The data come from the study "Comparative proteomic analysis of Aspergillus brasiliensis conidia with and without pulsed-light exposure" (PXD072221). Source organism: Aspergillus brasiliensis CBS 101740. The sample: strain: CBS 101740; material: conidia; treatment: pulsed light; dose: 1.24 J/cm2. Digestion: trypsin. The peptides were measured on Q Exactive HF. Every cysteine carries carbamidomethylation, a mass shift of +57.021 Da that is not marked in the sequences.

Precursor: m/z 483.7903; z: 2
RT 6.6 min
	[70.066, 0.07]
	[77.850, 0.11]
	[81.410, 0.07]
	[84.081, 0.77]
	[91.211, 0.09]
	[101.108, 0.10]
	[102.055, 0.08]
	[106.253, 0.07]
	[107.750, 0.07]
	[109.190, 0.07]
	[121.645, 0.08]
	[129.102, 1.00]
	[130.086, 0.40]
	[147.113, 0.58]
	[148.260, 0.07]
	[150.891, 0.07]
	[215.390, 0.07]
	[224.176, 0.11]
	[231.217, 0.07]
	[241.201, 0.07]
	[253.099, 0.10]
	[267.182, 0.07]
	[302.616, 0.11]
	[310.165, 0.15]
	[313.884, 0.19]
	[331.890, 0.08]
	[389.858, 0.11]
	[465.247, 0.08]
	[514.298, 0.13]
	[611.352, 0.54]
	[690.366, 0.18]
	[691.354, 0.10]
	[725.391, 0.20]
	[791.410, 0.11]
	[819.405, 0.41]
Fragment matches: 70.066 (immonium P), 84.081 (immonium K-NH3), 101.108 (a1), 129.102 (y1-H2O), 130.086 (y1-NH3), 147.113 (y1), 224.176 (b2-H2O), 465.247 (internal PPQAA), 514.298 (y5), 611.352 (y6), 725.391 (y7)
Suggested sequence: KLNPPQAAK
How sure: firm, 99%
Mods: none | Formula: C43H75N13O12 | Intensity explained: 60% | Bonds covered: 4 of 8 | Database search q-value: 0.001 | Protein match: 40S ribosomal protein S26 (ASPBRDRAFT_31590, A0A1L9UGB4) | Measured neutral mass: 965.566 Da | Residues the ladder does not order: K1-L2, P5-A8